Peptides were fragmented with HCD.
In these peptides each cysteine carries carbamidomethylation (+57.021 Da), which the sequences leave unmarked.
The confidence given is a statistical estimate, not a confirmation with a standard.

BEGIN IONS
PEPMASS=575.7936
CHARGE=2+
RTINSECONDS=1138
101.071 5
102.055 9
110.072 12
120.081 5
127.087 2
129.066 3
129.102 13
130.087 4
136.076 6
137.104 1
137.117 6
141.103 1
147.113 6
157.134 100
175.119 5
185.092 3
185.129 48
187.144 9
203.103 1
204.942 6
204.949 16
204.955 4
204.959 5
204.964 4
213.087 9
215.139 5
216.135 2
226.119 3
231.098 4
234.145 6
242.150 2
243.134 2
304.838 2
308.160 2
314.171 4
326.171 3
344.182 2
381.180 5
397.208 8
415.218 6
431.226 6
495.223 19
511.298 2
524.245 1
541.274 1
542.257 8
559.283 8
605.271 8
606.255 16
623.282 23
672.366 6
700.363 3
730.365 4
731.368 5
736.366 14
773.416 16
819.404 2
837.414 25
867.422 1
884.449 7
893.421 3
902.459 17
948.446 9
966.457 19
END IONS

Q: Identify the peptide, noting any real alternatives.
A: ALETIQNM[Oxidation]SK (very high, 99%)

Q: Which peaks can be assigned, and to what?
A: a2 (157.134), b2 (185.129), y7 (837.414), y5 (623.282), y8 (966.457), y4 (495.223), y8-CH4SO (902.459), y7-CH4SO (773.416), y5-NH3 (606.255), y6 (736.366), y1-H2O (129.102), Imm-E (102.055), y8-H2O (948.446), internal TI-CO (187.144), internal ET-H2O (213.087), b4-H2O (397.208), y5-H2O (605.271), y5-CH4SO (559.283), y4-CH4SO (431.226), y1 (147.113), y6-CH4SO (672.366), b4 (415.218), y2 (234.145), internal TI (215.139), Imm-Q (101.071), y3 (381.180), b3 (314.171), internal ET (231.098), y1-NH3 (130.087), internal LET-H2O (326.171), internal LE (243.134), internal IQ (242.150), y7-H2O (819.404), internal LET (344.182), y2-H2O (216.135), internal ET-CO (203.103)

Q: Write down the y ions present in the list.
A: y1, y2, y3, y4, y5, y6, y7 and y8.

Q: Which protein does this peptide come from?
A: 26S proteasome non-ATPase regulatory subunit 11 (PSMD11, O00231), residues 400 to 409.